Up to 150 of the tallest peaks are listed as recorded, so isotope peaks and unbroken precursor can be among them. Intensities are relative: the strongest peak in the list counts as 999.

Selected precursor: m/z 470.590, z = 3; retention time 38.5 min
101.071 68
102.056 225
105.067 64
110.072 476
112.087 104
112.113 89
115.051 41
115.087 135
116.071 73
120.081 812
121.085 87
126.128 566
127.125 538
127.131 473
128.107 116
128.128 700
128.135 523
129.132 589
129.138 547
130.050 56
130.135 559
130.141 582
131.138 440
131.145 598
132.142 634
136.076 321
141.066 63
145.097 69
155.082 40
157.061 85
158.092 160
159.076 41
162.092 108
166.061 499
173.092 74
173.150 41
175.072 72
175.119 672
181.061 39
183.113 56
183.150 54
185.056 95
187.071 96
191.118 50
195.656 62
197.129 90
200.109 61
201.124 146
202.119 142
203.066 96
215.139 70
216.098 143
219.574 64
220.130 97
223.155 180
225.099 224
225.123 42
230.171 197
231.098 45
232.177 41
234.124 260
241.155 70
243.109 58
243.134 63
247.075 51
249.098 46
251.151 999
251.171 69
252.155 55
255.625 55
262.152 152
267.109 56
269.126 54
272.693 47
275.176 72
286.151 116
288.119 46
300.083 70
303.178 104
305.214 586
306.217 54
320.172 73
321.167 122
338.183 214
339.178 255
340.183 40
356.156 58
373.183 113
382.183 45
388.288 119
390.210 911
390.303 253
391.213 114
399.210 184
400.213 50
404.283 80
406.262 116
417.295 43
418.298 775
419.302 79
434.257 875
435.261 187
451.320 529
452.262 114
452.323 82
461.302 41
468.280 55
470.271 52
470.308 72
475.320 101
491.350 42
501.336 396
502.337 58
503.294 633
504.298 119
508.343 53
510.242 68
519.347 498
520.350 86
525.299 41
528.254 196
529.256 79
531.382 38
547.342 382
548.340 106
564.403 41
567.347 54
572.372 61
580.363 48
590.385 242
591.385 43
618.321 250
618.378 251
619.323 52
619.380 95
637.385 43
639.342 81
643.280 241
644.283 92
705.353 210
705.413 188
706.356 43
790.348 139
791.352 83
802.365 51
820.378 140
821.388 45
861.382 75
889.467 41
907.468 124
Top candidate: [TMTpro]-LTADSDISQR (99%)
Mods: a TMTpro tag on the N-terminus; Calculated mass: 1408.7483 Da; Backbone bonds with an ion: 9 of 9; Protein: UBP1-associated protein 2C (UBA2C, Q9LKA4); Position in protein: 66-75; Taxon: Arabidopsis thaliana; Neutral mass: 1408.748 Da; Residues the ladder does not order: none
Identified fragments: 175.119 -> y1, 303.178 -> y2, 390.210 -> y3, 503.294 -> y4, 618.321 -> y5, 705.353 -> y6, 820.378 -> y7, 418.298 -> b1, 519.347 -> b2, 590.385 -> b3, 705.413 -> b4, 907.468 -> b6, 158.092 -> y1-NH3, 286.151 -> y2-NH3, 373.183 -> y3-NH3, 802.365 -> y7-H2O, 501.336 -> b2-H2O, 572.372 -> b3-H2O, 889.467 -> b6-H2O, 390.303 -> a1, 491.350 -> a2, 288.119 -> int TAD, 101.071 -> Imm-Q, 112.087 -> Imm-R-NH3, 305.214 -> tag ion, 126.128 -> tag reporter, 127.125 -> tag reporter, 127.131 -> tag reporter, 128.128 -> tag reporter, 128.135 -> tag reporter, 129.132 -> tag reporter, 129.138 -> tag reporter, 130.135 -> tag reporter, 130.141 -> tag reporter, 131.138 -> tag reporter, 131.145 -> tag reporter, 132.142 -> tag reporter, 306.217 -> tag ion isotope, 391.213 -> y3 isotope, 419.302 -> b1 isotope, 502.337 -> b2-H2O isotope, 504.298 -> y4 isotope, 520.350 -> b2 isotope, 591.385 -> b3 isotope, 619.323 -> y5 isotope, 706.356 -> y6 isotope, 821.388 -> y7 isotope

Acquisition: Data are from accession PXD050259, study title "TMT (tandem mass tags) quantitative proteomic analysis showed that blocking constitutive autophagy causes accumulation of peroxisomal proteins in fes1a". Species sampled: Arabidopsis thaliana. The sample: material: seedlings; medium: MS solid medium. Protein cleavage by trypsin. The fragmentation method was HCD, and the measurements were made on Q Exactive HF.